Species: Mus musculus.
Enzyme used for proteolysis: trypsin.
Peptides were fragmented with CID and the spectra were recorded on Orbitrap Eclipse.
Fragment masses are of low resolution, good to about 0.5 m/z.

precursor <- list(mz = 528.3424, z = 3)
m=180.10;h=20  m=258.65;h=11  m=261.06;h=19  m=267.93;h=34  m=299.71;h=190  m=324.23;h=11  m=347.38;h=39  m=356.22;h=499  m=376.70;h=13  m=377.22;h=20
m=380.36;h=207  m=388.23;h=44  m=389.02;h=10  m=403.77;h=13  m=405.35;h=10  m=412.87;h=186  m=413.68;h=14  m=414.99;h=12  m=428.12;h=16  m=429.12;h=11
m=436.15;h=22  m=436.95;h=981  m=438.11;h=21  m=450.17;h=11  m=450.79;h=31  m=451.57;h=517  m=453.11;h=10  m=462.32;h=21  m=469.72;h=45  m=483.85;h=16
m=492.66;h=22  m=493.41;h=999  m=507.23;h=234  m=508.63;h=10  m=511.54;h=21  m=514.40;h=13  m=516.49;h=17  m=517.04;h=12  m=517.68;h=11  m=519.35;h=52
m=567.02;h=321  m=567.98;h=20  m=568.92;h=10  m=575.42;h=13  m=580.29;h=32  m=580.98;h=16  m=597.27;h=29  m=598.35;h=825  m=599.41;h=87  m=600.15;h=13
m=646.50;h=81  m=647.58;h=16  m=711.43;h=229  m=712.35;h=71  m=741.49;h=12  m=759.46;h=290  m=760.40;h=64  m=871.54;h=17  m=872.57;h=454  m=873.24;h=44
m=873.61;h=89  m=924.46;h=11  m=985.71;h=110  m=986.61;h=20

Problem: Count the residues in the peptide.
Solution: A total of 8 residues.

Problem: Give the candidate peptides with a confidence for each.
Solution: (+304.21)-IVEILLM(+15.99)K(+304.21)
Match confidence: very high, 99%

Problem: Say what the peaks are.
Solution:
y2 2+ 299.71
y3 2+ 356.22
b4 2+ 380.36
y4 2+ 412.87
b5 2+ 436.95
b6 2+ 493.41
b7 2+ 567.02
y2-H2O 580.29
y2 598.35
y2 isotope 599.41
b3 646.50
b3 isotope 647.58
y3 711.43
y3 isotope 712.35
b4 759.46
b4 isotope 760.40
b5 872.57
b6 985.71
b6 isotope 986.61

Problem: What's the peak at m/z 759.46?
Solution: m/z 759.46, ion b4, the first 4 residues (IVEI), charge 1+.

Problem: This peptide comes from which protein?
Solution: RNA binding motif protein, X-linked-like-1 (Rbmxl1, Q91VM5), residues 34 to 41 (other genes whose proteins hold it: 1).